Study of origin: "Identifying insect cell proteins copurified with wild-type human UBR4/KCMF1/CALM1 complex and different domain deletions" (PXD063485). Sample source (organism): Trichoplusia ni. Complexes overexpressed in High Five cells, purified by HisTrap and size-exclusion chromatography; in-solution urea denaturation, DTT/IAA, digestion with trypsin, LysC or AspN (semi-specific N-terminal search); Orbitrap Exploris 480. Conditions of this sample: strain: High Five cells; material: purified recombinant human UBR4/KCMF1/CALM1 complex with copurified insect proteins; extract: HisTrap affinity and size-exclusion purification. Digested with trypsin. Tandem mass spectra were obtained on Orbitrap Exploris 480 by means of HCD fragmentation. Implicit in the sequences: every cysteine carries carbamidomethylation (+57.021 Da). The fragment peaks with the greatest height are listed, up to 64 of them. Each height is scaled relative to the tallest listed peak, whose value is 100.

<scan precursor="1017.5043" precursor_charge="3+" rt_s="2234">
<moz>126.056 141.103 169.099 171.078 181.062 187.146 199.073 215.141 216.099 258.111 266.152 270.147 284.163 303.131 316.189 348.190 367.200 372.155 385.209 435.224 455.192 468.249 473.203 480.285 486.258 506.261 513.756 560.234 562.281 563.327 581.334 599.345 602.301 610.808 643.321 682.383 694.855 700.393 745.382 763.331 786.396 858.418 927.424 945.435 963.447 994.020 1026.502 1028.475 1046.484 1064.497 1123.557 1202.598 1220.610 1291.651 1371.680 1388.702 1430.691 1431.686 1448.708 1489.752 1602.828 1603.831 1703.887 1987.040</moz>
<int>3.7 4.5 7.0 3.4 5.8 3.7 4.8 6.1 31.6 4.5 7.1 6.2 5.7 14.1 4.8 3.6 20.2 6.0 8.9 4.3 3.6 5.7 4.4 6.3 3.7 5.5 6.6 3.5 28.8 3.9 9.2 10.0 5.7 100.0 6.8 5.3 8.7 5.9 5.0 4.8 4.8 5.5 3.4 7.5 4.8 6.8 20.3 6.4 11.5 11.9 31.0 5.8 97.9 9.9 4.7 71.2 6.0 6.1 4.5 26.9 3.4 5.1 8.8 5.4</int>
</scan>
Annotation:
ion	m/z
int. PA-CO	141.103
int. PA	169.099
int. IT-CO	187.146
b2-NH3+	199.073
int. IT	215.141
b2+	216.099
int. PAP	266.152
int. TPA	270.147
int. PSV	284.163
b3+	303.131
int. TIT	316.189
y3+	348.190
int. TPAP	367.200
b4-H2O+	372.155
int. TPSV	385.209
y4+	435.224
b5-H2O+	473.203
y5+	506.261
y10++	513.756
b6-H2O+	560.234
y11++	562.281
int. PSVTIT	599.345
y12-NH3++	602.301
y12++	610.808
y6+	643.321
y14++	694.855
y15++	745.382
b9+	763.331
y8+	858.418
b11-H2O+	945.435
b11+	963.447
y20++	994.020
y10+	1026.502
b12-H2O+	1046.484
b12+	1064.497
y11+	1123.557
y12-H2O+	1202.598
y12+	1220.610
y13+	1291.651
y14-NH3+	1371.680
y14+	1388.702
b16-H2O+	1430.691
b16-NH3+	1431.686
b16+	1448.708
y15+	1489.752
y16+	1602.828
y16+ 13C	1603.831
y17+	1703.887
y20+	1987.040
Candidates, best first:
1. SQSSTSGGASITPSVTITPAPPPASQHASSNK (prob. 99%)
Modified residues: none; Calculated monoisotopic mass: 3049.4952 Da; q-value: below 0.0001; Precursor neutral mass: 3049.491 Da; Order taken from the database: S1-Q2, S4-A9, S10-I11, P13-V15, P23-A24, S25-Q26, S30-K32